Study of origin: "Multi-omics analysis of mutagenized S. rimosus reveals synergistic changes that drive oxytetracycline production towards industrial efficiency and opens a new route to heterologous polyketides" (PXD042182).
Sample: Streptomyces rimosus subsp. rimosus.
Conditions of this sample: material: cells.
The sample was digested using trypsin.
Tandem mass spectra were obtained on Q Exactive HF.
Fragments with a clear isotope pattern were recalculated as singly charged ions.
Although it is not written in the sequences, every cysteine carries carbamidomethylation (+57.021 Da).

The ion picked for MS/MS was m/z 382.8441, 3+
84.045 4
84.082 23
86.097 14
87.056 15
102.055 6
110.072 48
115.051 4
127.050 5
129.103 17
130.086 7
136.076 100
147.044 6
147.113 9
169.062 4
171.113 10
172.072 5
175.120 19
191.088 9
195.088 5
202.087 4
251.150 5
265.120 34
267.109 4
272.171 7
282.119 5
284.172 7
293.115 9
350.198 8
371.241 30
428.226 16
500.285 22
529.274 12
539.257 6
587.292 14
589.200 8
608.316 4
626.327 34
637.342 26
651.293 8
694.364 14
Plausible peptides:
#1 YEGGNPTGSHK [99%]
PTMs: none | Molecular formula: C48H71N15O18 | Precursor mass error: +0.3 ppm | Backbone bonds with an ion: 6 of 10 | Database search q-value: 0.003 | Observed mass: 1145.510 Da
Assignments:
ion	m/z
Y immonium	136.076
H immonium	110.072
y6	626.327
a2	265.120
K-NH3 immonium	84.082
y1-H2O	129.103
y4	428.226
N immonium	87.056
y5	529.274
y1	147.113
b2	293.115
y2	284.172
y1-NH3	130.086
E immonium	102.055
GSH internal	282.119
GN internal	172.072
GG internal	115.051
E-H2O immonium	84.045
y6-H2O	608.316